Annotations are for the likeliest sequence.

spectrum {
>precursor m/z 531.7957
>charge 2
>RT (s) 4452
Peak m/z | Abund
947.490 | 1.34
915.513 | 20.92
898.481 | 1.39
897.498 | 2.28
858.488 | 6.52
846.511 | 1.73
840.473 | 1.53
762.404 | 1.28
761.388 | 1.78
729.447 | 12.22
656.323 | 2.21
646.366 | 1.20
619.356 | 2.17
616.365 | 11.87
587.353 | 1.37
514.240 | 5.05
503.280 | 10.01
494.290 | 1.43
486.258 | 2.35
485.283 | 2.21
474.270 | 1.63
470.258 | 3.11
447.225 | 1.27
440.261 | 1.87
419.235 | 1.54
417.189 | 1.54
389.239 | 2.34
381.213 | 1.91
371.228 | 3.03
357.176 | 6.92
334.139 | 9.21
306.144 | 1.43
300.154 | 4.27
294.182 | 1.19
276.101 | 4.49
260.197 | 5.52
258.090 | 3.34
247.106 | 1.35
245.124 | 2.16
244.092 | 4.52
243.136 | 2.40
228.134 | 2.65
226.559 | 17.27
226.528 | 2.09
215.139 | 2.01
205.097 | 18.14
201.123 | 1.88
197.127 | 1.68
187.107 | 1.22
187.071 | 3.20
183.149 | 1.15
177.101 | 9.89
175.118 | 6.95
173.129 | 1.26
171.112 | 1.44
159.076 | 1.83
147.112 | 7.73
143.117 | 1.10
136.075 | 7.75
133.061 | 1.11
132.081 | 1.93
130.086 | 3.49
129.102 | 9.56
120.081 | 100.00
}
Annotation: imm. F (120.081); y8 (915.513); b2 (205.097); y6 (729.447); y5 (616.365); y4 (503.280); a2 (177.101); y1-H2O (129.102); b3 (334.139); y1 (147.112); LNE internal (357.176); y7 (858.488); y2 (260.197); NE internal (244.092); GEL internal (300.154); y1-NH3 (130.086); GE internal (187.071); ELLN internal (470.258); y3-H2O (371.228); LN internal (228.134); y4-H2O 2+ (243.136); y4-NH3 (486.258); y3 (389.239); y8-H2O (897.498); GE-CO internal (159.076); y7-H2O (840.473); a3 (306.144); b4 (447.225)
Best hit: FGELLNELK
Conf.: 0.99
Other contenders: n/a
Mods: none
Chemical formula: C49H79N11O15
Explained intensity: 74%
Cleavages seen: 8 of 8
Protein's organism: Fervidobacterium changbaicum
Precursor neutral mass: 1061.577 Da
Residues the ladder does not order: none

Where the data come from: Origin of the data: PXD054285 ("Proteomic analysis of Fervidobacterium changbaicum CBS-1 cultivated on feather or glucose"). Taxon: Fervidobacterium changbaicum. The sample: strain: CBS-1; genome: CP026721. The digest was prepared with trypsin. Analysis was carried out on Orbitrap Exploris 480.